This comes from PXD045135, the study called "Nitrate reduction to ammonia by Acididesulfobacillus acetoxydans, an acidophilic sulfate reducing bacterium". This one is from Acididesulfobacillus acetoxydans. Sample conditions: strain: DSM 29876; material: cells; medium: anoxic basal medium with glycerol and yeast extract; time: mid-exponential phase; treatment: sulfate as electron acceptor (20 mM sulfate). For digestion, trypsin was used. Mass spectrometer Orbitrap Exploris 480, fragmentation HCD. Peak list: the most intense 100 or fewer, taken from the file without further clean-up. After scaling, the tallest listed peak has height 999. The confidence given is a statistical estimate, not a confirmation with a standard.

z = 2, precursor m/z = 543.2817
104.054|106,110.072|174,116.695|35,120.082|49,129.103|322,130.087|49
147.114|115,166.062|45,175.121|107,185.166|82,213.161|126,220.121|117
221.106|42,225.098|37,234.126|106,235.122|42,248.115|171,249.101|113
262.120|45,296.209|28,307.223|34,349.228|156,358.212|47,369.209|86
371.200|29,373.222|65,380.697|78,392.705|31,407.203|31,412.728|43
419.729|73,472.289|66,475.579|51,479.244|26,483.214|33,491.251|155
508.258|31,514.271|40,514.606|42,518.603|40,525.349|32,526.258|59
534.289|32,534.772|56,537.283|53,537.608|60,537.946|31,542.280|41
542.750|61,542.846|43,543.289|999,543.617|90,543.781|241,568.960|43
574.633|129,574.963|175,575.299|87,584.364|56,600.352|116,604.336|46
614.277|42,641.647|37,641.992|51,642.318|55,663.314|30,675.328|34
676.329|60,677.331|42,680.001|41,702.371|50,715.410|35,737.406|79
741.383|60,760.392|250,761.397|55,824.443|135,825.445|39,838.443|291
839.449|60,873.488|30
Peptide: NFSHQVTPR 99%
Mods: none; Precursor error: +6.9 ppm; Bond coverage: 6 of 8; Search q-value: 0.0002; Organism: Acididesulfobacillus acetoxydans; Precursor neutral mass: 1084.549 Da; Stretches of unproven order: N1-F2, T7-P8
Matched peaks:
* 110.072 = immonium H
* 824.443 = y7+
* 600.352 = y5+
* 175.121 = y1+
* 234.126 = a2+
* 369.209 = y6++
* 737.406 = y6+
* 472.289 = y4+
* 373.222 = y3+
* 534.772 = prec-NH3++
* 120.082 = immonium F
* 262.120 = b2+
* 412.728 = y7++
* 614.277 = b5+
* 825.445 = y7+ isotope